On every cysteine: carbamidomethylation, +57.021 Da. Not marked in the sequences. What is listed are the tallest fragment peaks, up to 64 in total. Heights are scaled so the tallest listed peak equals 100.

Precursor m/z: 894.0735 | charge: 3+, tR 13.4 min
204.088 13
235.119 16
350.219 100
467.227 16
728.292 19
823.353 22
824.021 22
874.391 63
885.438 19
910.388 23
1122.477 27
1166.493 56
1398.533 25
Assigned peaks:
- 467.227: y3
- 910.388: y7
- 1122.477: y9
- 823.353: y20³⁺
- 350.219: b3
Best candidate: LVHPTDKYSNKDCPDNAEEYER - 0.60
Observed mass: 2679.199 Da

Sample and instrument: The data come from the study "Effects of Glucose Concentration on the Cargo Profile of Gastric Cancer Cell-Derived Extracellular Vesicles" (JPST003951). Taxonomy: Mus musculus. The study asks how glucose availability shapes the cargo of extracellular vesicles released by gastric cancer cells. GAN-KP mouse gastric cancer cells were cultured in normal glucose, high glucose or long-term high glucose (a model of chronic diabetes), and EVs from the conditioned media were profiled by proteomics and transcriptomics. Enzyme: trypsin. The instrument used was Q Exactive.